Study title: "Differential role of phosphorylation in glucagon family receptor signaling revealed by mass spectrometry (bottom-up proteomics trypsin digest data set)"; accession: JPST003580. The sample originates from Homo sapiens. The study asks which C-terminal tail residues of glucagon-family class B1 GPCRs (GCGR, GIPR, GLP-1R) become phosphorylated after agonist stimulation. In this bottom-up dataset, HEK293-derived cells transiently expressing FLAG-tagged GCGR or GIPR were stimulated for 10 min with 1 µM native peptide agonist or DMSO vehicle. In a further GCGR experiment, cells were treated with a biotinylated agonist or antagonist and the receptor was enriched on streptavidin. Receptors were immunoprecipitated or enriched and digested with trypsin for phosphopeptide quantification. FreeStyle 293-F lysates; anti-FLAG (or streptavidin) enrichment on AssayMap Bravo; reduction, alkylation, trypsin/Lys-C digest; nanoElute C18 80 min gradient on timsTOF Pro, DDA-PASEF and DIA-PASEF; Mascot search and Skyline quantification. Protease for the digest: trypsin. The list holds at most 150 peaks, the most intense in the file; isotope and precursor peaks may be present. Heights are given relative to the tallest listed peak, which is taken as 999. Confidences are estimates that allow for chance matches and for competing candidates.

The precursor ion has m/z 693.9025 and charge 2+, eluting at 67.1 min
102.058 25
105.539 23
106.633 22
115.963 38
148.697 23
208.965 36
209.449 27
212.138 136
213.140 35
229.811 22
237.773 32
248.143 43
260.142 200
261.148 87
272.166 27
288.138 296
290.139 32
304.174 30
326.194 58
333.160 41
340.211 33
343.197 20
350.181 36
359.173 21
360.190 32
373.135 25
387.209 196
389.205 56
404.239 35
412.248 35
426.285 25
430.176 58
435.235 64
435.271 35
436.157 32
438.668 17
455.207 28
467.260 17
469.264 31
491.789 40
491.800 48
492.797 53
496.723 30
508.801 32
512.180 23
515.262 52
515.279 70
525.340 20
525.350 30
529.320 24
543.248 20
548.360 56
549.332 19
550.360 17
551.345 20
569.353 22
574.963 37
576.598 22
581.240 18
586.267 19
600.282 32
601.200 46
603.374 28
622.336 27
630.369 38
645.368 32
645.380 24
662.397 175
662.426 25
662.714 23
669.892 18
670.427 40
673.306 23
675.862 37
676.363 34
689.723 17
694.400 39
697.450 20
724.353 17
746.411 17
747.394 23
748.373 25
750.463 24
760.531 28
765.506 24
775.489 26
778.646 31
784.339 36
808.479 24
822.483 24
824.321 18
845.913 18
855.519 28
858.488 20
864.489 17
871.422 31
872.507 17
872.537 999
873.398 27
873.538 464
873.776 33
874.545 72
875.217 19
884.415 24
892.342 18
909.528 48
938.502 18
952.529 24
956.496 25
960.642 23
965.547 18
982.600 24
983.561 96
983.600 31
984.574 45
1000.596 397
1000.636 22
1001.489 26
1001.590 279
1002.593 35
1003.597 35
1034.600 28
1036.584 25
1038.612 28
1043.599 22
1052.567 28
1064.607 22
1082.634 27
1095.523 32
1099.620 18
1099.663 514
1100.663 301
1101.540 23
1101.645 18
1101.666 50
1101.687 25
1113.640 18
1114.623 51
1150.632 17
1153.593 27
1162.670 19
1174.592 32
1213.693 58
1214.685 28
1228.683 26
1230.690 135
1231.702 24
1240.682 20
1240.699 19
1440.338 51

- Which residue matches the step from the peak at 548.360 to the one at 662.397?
  Gap of 114.037 observed, consistent with residue mass 114.043 for asparagine (N).

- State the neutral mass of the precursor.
  Applying (m/z − 1.00728) × 2 yields 1385.790 Da.

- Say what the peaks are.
  435.271 [y3+], 548.360 [y4+], 662.397 [y5+], 775.489 [y6+], 872.537 [y7+], 1000.596 [y8+], 1099.663 [y9+], 1230.690 [y10+], 288.138 [b2+], 387.209 [b3+], 515.262 [b4+], 952.529 [b8+], 645.368 [y5-NH3+], 855.519 [y7-NH3+], 983.561 [y8-NH3+], 1082.634 [y9-NH3+], 1213.693 [y10-NH3+], 260.142 [a2+], 359.173 [int(MVQ)], 261.148 [a2+ 13C], 873.538 [y7+ 13C], 874.545 [y7+ 13C2], 1100.663 [y9+ 13C], 1101.666 [y9+ 13C2], 1231.702 [y10+ 13C]

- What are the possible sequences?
  (cam)-VMVQPINLIFR - 0.85

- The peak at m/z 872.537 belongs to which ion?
  The peak at m/z 872.537 is assigned to y7+, which represents the last 7 residues (PINLIFR), charge 1+.